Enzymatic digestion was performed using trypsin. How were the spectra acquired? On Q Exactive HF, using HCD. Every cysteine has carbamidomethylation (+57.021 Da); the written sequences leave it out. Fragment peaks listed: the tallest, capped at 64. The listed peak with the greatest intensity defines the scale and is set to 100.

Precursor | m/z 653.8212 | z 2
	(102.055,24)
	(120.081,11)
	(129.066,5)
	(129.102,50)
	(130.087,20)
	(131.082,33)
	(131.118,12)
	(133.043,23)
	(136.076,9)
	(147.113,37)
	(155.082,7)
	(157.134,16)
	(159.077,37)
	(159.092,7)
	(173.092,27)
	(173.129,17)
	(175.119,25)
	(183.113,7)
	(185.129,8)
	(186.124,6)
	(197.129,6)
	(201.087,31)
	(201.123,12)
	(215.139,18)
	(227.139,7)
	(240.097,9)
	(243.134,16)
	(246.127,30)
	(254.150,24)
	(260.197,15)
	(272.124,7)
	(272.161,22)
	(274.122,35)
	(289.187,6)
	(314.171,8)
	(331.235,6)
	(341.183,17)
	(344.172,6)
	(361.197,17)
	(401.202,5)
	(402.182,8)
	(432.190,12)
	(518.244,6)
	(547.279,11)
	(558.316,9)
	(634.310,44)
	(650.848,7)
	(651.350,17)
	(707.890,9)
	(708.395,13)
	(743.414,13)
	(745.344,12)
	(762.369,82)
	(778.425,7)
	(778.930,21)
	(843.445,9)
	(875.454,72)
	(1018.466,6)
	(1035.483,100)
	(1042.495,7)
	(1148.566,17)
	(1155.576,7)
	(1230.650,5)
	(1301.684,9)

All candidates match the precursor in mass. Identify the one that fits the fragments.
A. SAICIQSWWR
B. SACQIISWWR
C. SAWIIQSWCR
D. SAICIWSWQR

A.

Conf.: near certain
Peak identities: 175.119 y1 | 361.197 y2 | 547.279 y3 | 634.310 y4 | 762.369 y5 | 875.454 y6 | 1035.483 y7 | 518.244 y7^2+ | 1148.566 y8 | 159.077 b2 | 272.161 b3 | 432.190 b4 | 344.172 y2-NH3 | 745.344 y5-NH3 | 1018.466 y7-NH3 | 254.150 b3-H2O | 131.082 a2 | 157.134 int(AI-CO) | 185.129 int(AI) | 246.127 int(IC-CO) | 274.122 int(IC) | 402.182 int(CIQ) | 133.043 Imm-C(cam) | 159.092 Imm-W